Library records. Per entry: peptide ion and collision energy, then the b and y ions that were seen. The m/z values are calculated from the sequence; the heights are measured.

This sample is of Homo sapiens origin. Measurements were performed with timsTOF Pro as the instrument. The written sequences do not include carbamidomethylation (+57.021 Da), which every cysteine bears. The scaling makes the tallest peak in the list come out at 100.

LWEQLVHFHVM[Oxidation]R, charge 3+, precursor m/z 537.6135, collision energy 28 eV
300.1707 40 b2
322.1544 36 y2
353.1787 40 y5(2+)
421.2228 36 y3
421.7081 59 y6(2+)
429.2133 43 b3
471.2423 44 y7(2+)
527.7844 50 y8(2+)
557.2719 34 b4
558.2817 39 y4
591.8137 48 y9(2+)
656.3350 100 y10(2+)
705.3501 8 y5
749.3746 38 y11(2+)
842.4090 38 y6
906.4832 29 b7
941.4774 31 y7
1054.5615 16 y8

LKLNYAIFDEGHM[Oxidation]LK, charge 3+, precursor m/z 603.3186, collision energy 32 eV
365.6812 100 y6(2+)
407.2323 47 y3
482.2867 77 b8(2+)
539.8002 64 b9(2+)
544.2912 44 y4
553.2710 47 y9(2+)
588.7896 62 y10(2+)
601.3126 94 y5
604.3215 51 b10(2+)
632.3766 61 b5
670.3212 100 y11(2+)
703.4138 47 b6
727.3427 75 y12(2+)
730.3552 54 y6
783.8847 59 y13(2+)
816.4978 51 b7
831.4214 38 b14(2+)
845.3822 84 y7
992.4506 10 y8
1105.5347 52 y9

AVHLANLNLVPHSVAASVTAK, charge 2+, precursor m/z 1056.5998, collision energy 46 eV
308.1717 87 b3
319.1976 100 y3
421.2558 59 b4
492.2929 65 b5
505.2980 62 y5
576.3351 60 y6
606.3358 56 b6
647.3723 52 y7
719.4199 21 b7
746.4407 10 y8
833.4628 25 b8
833.4727 10 y9
946.5469 59 b9
970.5316 60 y10
1045.6152 89 b10
1067.5844 65 y11
1279.7368 36 y13

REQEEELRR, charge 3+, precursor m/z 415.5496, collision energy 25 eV
222.6557 39 y3(2+)
286.1510 34 b2
287.1770 56 y4(2+)
351.6983 47 y5(2+)
414.2096 100 b3
416.2196 65 y6(2+)
480.2489 49 y7(2+)
535.7649 79 b8(2+)
543.2521 45 b4
544.7702 26 y8(2+)
573.3467 28 y4
672.2947 39 b5
702.3893 16 y5
801.3373 23 b6
914.4214 15 b7

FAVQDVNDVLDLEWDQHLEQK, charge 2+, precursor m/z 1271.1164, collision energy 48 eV
219.1128 60 b2
318.1812 53 b3
404.2140 79 y3
517.2980 72 y4
561.2667 49 b5
654.3569 51 y5
660.3351 42 b6
774.3781 39 b7
889.4050 100 b8
988.4734 48 b9
1083.5217 42 y8
1101.5575 11 b10
1212.5643 23 y9
1216.5845 55 b11
1325.6484 52 y10

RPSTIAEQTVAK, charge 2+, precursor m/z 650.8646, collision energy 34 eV
218.1499 50 y2
317.2183 50 y3
418.2660 42 y4
442.2408 87 b4
546.3246 68 y5
555.3250 80 b5
626.3621 91 b6
675.3672 68 y6
746.4043 58 y7
755.4046 100 b7
883.4632 9 b8
984.5109 39 b9
1083.5793 26 b10
1144.6208 12 y11
1154.6165 20 b11

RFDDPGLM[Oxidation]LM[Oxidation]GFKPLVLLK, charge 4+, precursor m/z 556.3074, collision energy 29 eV
260.1969 19 y2
304.1768 15 b2
341.7467 29 y6(2+)
344.6561 34 b6(2+)
373.2809 20 y3
419.2037 16 b3
472.3493 25 y4
507.8391 21 y9(2+)
534.2307 100 b4
581.3569 31 y10(2+)
585.4334 20 y5
631.2834 29 b5
637.8989 22 y11(2+)
682.4861 29 y6
688.3049 48 b6
711.4166 23 y12(2+)
767.9586 27 y13(2+)
796.4694 16 y14(2+)
801.3890 36 b7
810.5811 9 y7
844.9957 19 y15(2+)
875.9364 26 b15(2+)
902.5092 8 y16(2+)
948.4244 11 b8
1014.6710 25 y9
1591.9314 4 y14

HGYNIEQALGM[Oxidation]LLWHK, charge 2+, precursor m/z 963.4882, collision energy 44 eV
284.1717 74 y2
358.1510 38 b3
470.2510 43 y3
472.1939 28 b4
583.3351 35 y4
585.2780 100 b5
696.4191 77 y5
714.3206 78 b6
842.3792 90 b7
843.4545 29 y6
900.4760 63 y7
913.4163 60 b8
1013.5601 73 y8
1026.5004 54 b9
1083.5217 50 b10
1642.8047 34 b14

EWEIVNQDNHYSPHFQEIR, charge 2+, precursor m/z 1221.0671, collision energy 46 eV
288.2030 30 y2
445.1718 37 b3
545.3042 45 y4
657.3243 39 b5
692.3726 83 y5
926.4843 100 y7
1013.5163 45 y8
1014.4527 26 b8
1176.5796 45 y9
1265.5546 43 b10
1313.6385 38 y10
1428.6179 31 b11

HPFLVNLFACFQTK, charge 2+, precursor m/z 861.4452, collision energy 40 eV
235.1190 100 b2
376.2191 75 y3
523.2875 86 y4
594.3398 37 b5
683.3181 34 y5
708.3828 70 b6
754.3552 94 y6
821.4669 61 b7
901.4236 58 y7
1199.6030 59 b10
1227.6190 28 y10
1340.7031 13 y11
1487.7715 14 y12

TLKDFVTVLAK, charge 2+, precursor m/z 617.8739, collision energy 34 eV
218.1499 93 y2
331.2340 100 y3
430.3024 47 y4
458.2609 77 b4
531.3501 59 y5
605.3293 36 b5
630.4185 64 y6
704.3978 43 b6
777.4869 56 y7
805.4454 45 b7
892.5139 96 y8
904.5139 29 b8
1020.6088 53 y9
1133.6929 11 y10

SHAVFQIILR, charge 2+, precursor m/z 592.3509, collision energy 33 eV
225.0982 57 b2
288.2030 24 y2
296.1353 100 b3
395.2037 44 b4
401.2871 12 y3
514.3712 15 y4
542.2722 20 b5
642.4297 25 y5
670.3307 20 b6
783.4148 17 b7
789.4981 96 y6
888.5665 69 y7
959.6036 94 y8
1009.5829 2 b9

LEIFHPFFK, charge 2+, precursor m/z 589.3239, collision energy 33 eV
243.1339 33 b2
294.1812 21 y2
356.2180 14 b3
441.2496 27 y3
538.3024 100 y4
640.3453 17 b5
675.3613 38 y5
737.3981 3 b6
822.4297 21 y6
884.4665 16 b7
935.5138 24 y7
1031.5349 6 b8
1064.5564 28 y8

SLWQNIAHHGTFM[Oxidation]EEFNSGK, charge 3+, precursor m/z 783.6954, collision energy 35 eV
387.2027 100 b3
405.2092 45 y4
515.2612 76 b4
552.2776 14 y5
681.3203 62 y6
804.3490 90 y14(2+)
810.3628 90 y7
813.4254 92 b7
917.9125 27 y16(2+)
972.9385 77 b16(2+)
981.9418 82 y17(2+)
1074.9814 74 y18(2+)